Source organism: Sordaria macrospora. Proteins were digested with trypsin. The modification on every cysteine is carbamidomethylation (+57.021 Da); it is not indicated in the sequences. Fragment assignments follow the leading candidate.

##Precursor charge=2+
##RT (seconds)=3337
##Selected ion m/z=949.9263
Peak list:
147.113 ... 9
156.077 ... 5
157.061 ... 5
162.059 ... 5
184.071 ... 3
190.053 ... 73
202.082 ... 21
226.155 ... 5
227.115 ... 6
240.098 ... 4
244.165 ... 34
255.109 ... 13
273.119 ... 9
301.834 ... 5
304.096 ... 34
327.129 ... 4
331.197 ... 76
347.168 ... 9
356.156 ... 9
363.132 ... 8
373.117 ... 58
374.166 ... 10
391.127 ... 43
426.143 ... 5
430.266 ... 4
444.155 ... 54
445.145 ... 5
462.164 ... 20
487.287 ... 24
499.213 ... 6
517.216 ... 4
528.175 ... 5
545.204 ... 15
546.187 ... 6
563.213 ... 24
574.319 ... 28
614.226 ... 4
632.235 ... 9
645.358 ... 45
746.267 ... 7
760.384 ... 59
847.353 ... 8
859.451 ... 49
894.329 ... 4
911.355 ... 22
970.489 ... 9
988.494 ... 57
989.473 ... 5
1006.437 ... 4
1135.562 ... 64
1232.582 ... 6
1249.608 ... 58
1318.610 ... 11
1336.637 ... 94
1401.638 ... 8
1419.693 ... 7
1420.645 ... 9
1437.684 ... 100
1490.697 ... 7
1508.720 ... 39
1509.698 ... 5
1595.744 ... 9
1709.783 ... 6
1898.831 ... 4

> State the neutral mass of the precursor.
With 1.00728 as the proton mass, (m/z − 1.00728) × 2 = 1897.838 Da.

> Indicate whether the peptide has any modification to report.
Yes. Modification(s): acetylation on the N-terminus and oxidation on M1.

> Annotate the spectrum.
147.113 -> y1 | 244.165 -> y2 | 331.197 -> y3 | 430.266 -> y4 | 487.287 -> y5 | 574.319 -> y6 | 645.358 -> y7 | 760.384 -> y8 | 859.451 -> y9 | 988.494 -> y10 | 1135.562 -> y11 | 1249.608 -> y12 | 1336.637 -> y13 | 1437.684 -> y14 | 1508.720 -> y15 | 1595.744 -> y16 | 1709.783 -> y17 | 190.053 -> b1 | 304.096 -> b2 | 391.127 -> b3 | 462.164 -> b4 | 563.213 -> b5 | 911.355 -> b8 | 226.155 -> y2-18 | 970.489 -> y10-18 | 1232.582 -> y12-17 | 240.098 -> b2-64 | 327.129 -> b3-64 | 373.117 -> b3-18 | 444.155 -> b4-18 | 499.213 -> b5-64 | 545.204 -> b5-18 | 546.187 -> b5-17 | 632.235 -> b6-18 | 847.353 -> b8-64 | 894.329 -> b8-17 | 162.059 -> a1 | 363.132 -> a3 | 1898.831 -> p | 184.071 -> NS-18 internal | 202.082 -> NS internal | 255.109 -> NSA-18 internal | 273.119 -> NSA internal | 374.166 -> NSAT internal

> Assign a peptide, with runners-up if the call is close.
[Acetyl]-M[Oxidation]NSATSNFEVDASGVSPK (very high, 99%)

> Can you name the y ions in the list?
y1, y2, y3, y4, y5, y6, y7, y8, y9, y10, y11, y12, y13, y14, y15, y16 and y17.

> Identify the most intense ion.
The peak at m/z 1437.684 comes from y14, that is, the last 14 residues (TSNFEVDASGVSPK), charge 1+.